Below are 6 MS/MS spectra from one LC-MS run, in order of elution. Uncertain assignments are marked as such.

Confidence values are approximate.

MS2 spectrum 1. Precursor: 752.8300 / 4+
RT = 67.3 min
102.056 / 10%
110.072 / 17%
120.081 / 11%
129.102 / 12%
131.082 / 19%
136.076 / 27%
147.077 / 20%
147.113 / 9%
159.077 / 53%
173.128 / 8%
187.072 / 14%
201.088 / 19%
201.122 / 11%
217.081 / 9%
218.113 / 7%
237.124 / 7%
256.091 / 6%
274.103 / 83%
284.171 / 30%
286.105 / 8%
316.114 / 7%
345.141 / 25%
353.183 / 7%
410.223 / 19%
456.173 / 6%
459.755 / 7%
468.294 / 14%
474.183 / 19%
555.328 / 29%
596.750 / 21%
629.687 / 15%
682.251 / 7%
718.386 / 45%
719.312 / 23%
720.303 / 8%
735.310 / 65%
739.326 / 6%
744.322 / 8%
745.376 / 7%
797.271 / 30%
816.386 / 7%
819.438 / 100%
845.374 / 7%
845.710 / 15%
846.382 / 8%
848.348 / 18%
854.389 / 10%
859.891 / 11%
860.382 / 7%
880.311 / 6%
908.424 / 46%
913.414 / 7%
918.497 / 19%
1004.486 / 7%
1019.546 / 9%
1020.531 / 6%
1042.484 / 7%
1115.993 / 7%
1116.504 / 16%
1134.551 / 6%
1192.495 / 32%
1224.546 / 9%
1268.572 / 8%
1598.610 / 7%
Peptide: TGDAESSEMQ[+0.9840]RPPPDC[+57.0215]DDTVTYSALHK
How sure: 0.90
Also possible: TGDAESSEMQRPPPDC[+57.0215]DDTVTYSALHK with an M+1 precursor - 0.10
Deamidation and a 13C precursor both add about 1 Da.
Calculated monoisotopic mass: 3007.2811 Da | Mass error: +3.2 ppm | Explained intensity: 66% | Cleavages seen: 16 of 26 | Species: Homo sapiens
Explained peaks, taking the likeliest candidate: 102.056 imm. E | 110.072 imm. H | 129.102 y1-H2O | 131.082 a2 | 136.076 imm. Y | 147.113 y1 | 159.077 b2 | 173.128 internal TV-CO | 187.072 internal DA | 201.088 internal AE | 201.122 internal TV | 217.081 internal ES | 256.091 b3-H2O | 274.103 b3 | 284.171 y2 | 316.114 internal DAE | 345.141 b4 | 410.223 y7^2 | 456.173 b5-H2O | 459.755 y8^2 | 468.294 y4 | 474.183 b5 | 555.328 y5 | 682.251 internal PPPDC[+57.0215]D | 718.386 y6 | 819.438 y7 | 845.710 y22^3 | 859.891 y15^2 | 908.424 y16^2 | 918.497 y8 | 1019.546 y9 | 1042.484 y18-NH3^2 | 1116.504 y19^2 | 1224.546 y21^2

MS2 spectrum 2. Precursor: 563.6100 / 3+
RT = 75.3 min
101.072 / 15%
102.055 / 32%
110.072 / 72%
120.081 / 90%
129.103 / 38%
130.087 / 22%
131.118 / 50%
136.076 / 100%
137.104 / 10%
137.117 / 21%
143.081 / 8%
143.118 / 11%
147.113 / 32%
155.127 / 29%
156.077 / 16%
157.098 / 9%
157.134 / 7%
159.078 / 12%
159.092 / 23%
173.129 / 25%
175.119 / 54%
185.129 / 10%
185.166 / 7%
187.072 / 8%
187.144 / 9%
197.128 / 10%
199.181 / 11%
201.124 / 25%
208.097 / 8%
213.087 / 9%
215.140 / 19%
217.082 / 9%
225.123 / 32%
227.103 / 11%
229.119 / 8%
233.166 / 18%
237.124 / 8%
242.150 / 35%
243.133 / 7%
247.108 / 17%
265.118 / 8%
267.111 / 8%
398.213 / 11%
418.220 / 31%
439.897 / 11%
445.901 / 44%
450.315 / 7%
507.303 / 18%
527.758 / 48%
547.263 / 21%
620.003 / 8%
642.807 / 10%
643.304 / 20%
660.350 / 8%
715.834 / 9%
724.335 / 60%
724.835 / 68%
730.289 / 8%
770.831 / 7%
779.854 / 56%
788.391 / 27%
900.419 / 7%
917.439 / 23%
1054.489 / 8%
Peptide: LQYTEHQ[+0.9840]QLEGWR
How sure: 0.55
Also possible: LQYTEHQQ[+0.9840]LEGWR - 0.45
These differ only in where the modification sits.
Explained peaks, taking the likeliest candidate: 101.072 imm. Q | 102.055 imm. E | 110.072 imm. H | 136.076 imm. Y | 159.078 internal EG-CO | 159.092 imm. W | 175.119 y1 | 187.072 internal EG | 215.140 internal LE-CO | 225.123 b2-NH3 | 237.124 internal YT-CO | 242.150 b2 | 243.133 internal LE | 247.108 internal YT-H2O | 265.118 internal YT | 267.111 internal EH | 418.220 y3 | 527.758 y8^2 | 547.263 y4 | 642.807 y10^2 | 660.350 y5 | 724.335 y11^2 | 724.835 y11^2+i | 779.854 y12-NH3^2 | 900.419 y7-NH3 | 917.439 y7

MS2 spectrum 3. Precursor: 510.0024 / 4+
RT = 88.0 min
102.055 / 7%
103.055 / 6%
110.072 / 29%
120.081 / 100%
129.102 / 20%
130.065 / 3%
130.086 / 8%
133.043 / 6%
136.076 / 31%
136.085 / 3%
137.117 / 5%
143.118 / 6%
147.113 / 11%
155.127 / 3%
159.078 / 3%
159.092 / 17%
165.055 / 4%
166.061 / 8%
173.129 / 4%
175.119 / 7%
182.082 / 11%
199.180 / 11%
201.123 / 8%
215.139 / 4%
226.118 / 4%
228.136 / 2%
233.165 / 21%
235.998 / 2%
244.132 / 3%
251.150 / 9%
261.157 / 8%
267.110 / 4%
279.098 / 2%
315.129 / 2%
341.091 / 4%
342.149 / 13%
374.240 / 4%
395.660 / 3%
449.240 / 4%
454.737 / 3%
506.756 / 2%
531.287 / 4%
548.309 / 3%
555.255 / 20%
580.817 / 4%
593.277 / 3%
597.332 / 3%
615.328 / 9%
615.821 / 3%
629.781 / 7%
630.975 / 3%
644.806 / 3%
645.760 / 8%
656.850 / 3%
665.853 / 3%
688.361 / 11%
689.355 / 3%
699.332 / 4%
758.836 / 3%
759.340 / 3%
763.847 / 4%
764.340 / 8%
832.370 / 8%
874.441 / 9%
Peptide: FLIHEQQ[+0.9840]EHWAQDLNK
How sure: 0.50
Also possible: FLIHEQ[+0.9840]QEHWAQDLNK - 0.45
These differ only in where the modification sits.
Species: Homo sapiens
Explained peaks, taking the likeliest candidate: 102.055 imm. E | 110.072 imm. H | 120.081 imm. F | 129.102 y1-H2O | 130.086 y1-NH3 | 147.113 y1 | 159.092 imm. W | 228.136 internal LN | 233.165 a2 | 244.132 y2-NH3 | 251.150 internal IH | 261.157 b2 | 267.110 internal HE | 315.129 internal AQD | 374.240 b3 | 555.255 b13^3 | 630.975 b15^3 | 688.361 y6 | 699.332 y11^2 | 763.847 y12^2 | 832.370 b13^2 | 874.441 y7

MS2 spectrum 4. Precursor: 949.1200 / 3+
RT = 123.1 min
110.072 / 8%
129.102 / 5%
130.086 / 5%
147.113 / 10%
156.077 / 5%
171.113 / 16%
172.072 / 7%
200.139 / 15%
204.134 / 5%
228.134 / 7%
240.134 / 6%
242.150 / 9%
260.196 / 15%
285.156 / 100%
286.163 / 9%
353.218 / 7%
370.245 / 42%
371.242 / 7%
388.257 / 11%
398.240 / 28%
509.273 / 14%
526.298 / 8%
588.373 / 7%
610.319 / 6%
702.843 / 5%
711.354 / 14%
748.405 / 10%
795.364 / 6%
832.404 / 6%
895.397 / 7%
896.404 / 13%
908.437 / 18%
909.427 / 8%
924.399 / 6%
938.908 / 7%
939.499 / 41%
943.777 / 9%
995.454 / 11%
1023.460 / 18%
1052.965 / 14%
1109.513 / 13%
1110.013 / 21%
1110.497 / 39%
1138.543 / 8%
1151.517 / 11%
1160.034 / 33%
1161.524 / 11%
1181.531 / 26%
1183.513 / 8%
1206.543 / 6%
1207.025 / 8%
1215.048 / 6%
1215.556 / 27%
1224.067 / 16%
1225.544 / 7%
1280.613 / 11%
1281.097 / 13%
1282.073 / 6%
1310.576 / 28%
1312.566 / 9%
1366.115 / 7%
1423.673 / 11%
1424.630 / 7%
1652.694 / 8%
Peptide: LGNLQTLDLSHNDIEASDC[+57.0215]C[+57.0215]SLQLK with an M+1 precursor
How sure: 0.90
Calculated monoisotopic mass: 2843.3430 Da | Explained intensity: 74% | Cleavages seen: 20 of 24 | Species: Homo sapiens
Explained peaks: 110.072 imm. H | 129.102 y1-H2O | 130.086 y1-NH3 | 147.113 y1 | 171.113 b2 | 172.072 internal GN | 200.139 internal NL-CO | 228.134 internal NL | 242.150 internal LQ | 260.196 y2 | 285.156 b3 | 370.245 y3-H2O | 388.257 y3 | 398.240 b4 | 509.273 b5-NH3 | 526.298 b5 | 588.373 y5 | 610.319 b6-NH3 | 702.843 b13-NH3^2 | 711.354 b13^2 | 748.405 y6 | 895.397 y15^2 | 908.437 y7 | 938.908 y16^2 | 995.454 y17^2 | 1023.460 y8 | 1052.965 y18^2 | 1109.513 y19^2 | 1110.013 y19^2+i | 1110.497 y9 | 1151.517 y20-NH3^2 | 1160.034 y20^2 | 1181.531 y10 | 1215.048 y21-H2O^2 | 1215.556 y21-NH3^2 | 1224.067 y21^2 | 1280.613 y22^2 | 1310.576 y11 | 1423.673 y12

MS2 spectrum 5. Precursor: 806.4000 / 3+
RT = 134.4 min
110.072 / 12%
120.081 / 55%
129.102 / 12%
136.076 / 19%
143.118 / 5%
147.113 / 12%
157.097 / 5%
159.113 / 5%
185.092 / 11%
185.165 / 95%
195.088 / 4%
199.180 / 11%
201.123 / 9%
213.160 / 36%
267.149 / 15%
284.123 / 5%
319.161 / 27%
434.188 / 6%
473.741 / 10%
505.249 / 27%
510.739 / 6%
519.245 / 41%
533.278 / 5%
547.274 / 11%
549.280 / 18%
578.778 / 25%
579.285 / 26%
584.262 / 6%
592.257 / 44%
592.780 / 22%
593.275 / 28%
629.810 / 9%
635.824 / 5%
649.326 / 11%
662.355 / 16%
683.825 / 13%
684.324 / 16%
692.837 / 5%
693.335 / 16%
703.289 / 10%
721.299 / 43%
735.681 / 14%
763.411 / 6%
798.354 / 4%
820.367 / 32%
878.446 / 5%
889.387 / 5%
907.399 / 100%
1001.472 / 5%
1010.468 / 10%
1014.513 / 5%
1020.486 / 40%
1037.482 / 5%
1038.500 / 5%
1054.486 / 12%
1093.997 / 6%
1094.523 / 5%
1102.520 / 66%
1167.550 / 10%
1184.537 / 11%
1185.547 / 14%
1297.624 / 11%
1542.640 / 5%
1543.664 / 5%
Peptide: VLPSGIGHITNC[+57.0215]FLSVEGTDGDK with an M+1 precursor
How sure: 0.85
Also possible: VLPSGIGHITN[+0.9840]C[+57.0215]FLSVEGTDGDK - 0.05
Deamidation and a 13C precursor both add about 1 Da.
Calculated monoisotopic mass: 2415.1740 Da | Explained intensity: 59% | Cleavages seen: 11 of 22 | Species: Homo sapiens
Explained peaks, taking the likeliest candidate: 110.072 imm. H | 120.081 imm. F | 129.102 y1-H2O | 147.113 y1 | 157.097 internal PS-CO | 185.092 internal PS | 185.165 a2 | 195.088 internal GH | 201.123 internal LS | 213.160 b2 | 319.161 y3 | 434.188 y4 | 549.280 internal PSGIGH | 592.257 y6 | 703.289 y7-H2O | 721.299 y7 | 820.367 y8 | 889.387 y9-H2O | 907.399 y9 | 1001.472 y19-H2O^2 | 1010.468 y19^2 | 1020.486 y10 | 1093.997 y21-NH3^2 | 1102.520 y21^2 | 1167.550 y11

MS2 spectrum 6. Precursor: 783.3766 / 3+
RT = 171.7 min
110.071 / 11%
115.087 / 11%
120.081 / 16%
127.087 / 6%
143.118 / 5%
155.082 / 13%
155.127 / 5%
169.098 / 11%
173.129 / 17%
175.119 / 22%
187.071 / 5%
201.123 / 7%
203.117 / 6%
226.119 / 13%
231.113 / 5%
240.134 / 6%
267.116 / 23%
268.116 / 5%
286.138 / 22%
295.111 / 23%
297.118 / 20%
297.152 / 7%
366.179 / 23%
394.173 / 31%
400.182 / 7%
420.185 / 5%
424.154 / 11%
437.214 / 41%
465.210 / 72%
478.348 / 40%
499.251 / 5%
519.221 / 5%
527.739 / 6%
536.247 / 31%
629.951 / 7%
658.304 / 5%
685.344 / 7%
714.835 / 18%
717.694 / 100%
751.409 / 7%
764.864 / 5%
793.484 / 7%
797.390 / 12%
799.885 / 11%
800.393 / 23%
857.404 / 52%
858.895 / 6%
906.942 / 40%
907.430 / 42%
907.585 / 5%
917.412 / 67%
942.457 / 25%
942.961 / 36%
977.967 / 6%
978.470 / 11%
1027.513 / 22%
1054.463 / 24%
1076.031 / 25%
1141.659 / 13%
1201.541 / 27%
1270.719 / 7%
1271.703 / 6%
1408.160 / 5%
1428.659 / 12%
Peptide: [-17.0265]-QQGPAAVDAVNIFHPYFYGDR
How sure: 0.99
Calculated monoisotopic mass: 2347.1022 Da | Mass error: +2.5 ppm | Explained intensity: 60% | Cleavages seen: 11 of 20 | Species: Homo sapiens
Explained peaks: 110.071 imm. H | 120.081 imm. F | 127.087 internal GP-CO | 155.082 internal GP | 169.098 internal PA | 175.119 y1 | 187.071 internal DA | 226.119 internal GPA | 240.134 internal PAA | 286.138 internal AVD | 297.118 b3 | 297.152 internal GPAA | 366.179 a4 | 394.173 b4 | 400.182 internal DAVN | 437.214 a5 | 465.210 b5 | 519.221 b6-NH3 | 527.739 y8^2 | 536.247 b6 | 714.835 y11^2 | 799.885 y13^2 | 857.404 y14^2 | 906.942 y15^2 | 917.412 y7 | 942.457 y16^2 | 942.961 y16^2+i | 977.967 y17^2 | 978.470 y17^2+i | 1054.463 y8 | 1201.541 y9 | 1428.659 y11

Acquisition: Sample origin: Homo sapiens. Sample conditions: material: formalin-fixed paraffin-embedded tumor tissue; clinical group: diffuse large B-cell lymphoma; mixed: patient tumor and super-SILAC cell line standard; extract: tryptic peptides, strong anion exchange fractionation. Digestion was done with trypsin. Fragmented by HCD.